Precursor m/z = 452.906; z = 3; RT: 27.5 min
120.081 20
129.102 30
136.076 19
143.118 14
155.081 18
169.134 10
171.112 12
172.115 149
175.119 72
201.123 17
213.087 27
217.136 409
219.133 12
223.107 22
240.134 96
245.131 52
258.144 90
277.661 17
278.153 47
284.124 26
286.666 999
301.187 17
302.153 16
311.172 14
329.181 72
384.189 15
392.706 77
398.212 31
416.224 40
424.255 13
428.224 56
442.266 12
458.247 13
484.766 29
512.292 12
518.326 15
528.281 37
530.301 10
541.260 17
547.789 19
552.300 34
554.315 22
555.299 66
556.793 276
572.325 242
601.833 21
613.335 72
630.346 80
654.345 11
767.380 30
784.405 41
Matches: {"MLGSLAPDPGSRR": "99%"}
Mods: none | Theoretical neutral mass: 1355.6980 Da | Backbone bonds with an ion: 8 of 12 | Stretches of unproven order: P7-D8, P9-R12
Fragment annotation: 175.119 = y1, 572.325 = y5, 286.666 = y5++, 784.405 = y7, 392.706 = y7++, 428.224 = y8++, 484.766 = y9++, 528.281 = y10++, 556.793 = y11++, 613.335 = y12++, 245.131 = b2, 302.153 = b3, 458.247 = y4-NH3, 554.315 = y5-H2O, 277.661 = y5-H2O++, 278.153 = y5-NH3++, 384.189 = y7-NH3++, 547.789 = y11-H2O++, 555.299 = b6-H2O, 767.380 = b8-H2O, 217.136 = a2, 143.118 = LG-CO internal, 155.081 = PG internal, 171.112 = LG internal, 201.123 = SL internal, 213.087 = PD internal, 240.134 = LGS-H2O internal, 258.144 = LGS internal, 284.124 = APD internal, 329.181 = GSLA internal, 398.212 = PGSR internal

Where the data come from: Recorded for this sample: run type: standard. Fragmentation was done with HCD. Origin: chemical peptide synthesis.